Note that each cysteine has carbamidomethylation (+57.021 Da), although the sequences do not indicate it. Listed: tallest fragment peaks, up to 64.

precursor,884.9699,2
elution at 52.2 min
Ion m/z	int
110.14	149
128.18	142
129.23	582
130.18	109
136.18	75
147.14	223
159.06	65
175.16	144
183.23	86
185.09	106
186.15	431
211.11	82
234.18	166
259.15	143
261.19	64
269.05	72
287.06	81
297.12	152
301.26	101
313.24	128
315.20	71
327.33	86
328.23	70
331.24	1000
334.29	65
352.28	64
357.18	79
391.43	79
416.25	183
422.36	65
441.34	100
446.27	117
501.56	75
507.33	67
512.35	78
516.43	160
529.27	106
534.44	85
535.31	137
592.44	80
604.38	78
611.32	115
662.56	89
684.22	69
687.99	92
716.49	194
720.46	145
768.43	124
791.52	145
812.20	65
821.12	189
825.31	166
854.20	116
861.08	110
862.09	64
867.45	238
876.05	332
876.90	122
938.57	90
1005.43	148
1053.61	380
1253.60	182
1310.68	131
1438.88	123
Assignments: y1 +K (147.14), y2 +S (234.18), y3 +P (331.24), y5 +GK (516.43), y7 +AE (716.49), y8++ +D (416.25), b1 +[+26.0157]-R (183.23), b6 (592.44), b7 +Q (720.46), b8 +A (791.52), b9 +F (938.57), b10 +D (1053.61), b12 +AE (1253.60), b13 +G (1310.68), b14 +K (1438.88), b15++ +P (768.43), b16++ +S (812.20), y1-H2O (129.23), y3-H2O (313.24), y4-H2O (441.34), b4-NH3 (391.43), p-H2O++ (876.05)
Candidates:
* [+26.0157]-RGPAIAQAFDAEGKPSK | 80%

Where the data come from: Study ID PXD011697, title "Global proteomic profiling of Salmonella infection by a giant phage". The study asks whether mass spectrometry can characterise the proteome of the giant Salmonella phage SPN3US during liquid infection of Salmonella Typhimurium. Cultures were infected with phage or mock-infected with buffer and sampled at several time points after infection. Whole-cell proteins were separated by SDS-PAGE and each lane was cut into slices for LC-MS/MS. Sample details: organism: Salmonella enterica serovar Typhimurium; material: cells; medium: M9CA medium with glucose. The digest was prepared with trypsin. The mass spectrometer was Orbitrap Fusion Lumos. MS2 resolution: low (0.5 m/z tolerance).